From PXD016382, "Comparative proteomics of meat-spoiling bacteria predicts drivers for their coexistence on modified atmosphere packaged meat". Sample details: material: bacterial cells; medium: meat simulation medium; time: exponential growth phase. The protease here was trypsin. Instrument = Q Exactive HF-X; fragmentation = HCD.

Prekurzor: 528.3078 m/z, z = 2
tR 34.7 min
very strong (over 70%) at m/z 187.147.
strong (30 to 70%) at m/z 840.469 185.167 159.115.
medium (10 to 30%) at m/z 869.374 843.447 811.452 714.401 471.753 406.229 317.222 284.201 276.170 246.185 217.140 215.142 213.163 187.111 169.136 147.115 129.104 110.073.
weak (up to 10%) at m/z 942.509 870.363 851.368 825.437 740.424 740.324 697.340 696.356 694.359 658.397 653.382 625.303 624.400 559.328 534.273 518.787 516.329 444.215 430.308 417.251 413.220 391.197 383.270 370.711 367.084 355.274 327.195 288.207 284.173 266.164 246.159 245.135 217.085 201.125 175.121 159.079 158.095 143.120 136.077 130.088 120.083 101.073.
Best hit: LVEGPHLYK
Certainty: 0.90
Alternative assignments: none in contention
Chemical formula: C50H78N12O13; Calculated monoisotopic mass: 1054.5811 Da; Precursor mass error: +18.8 ppm; Intensity explained: 22%; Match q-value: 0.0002; Order not shown by the fragments: G4-Y8
Assignments: 110.073 H immonium; 129.104 y1-H2O; 130.088 y1-NH3; 136.077 Y immonium; 147.115 y1; 185.167 a2; 213.163 b2; 413.220 y7-H2O 2+; 714.401 y6; 825.437 y7-H2O; 843.447 y7; 942.509 y8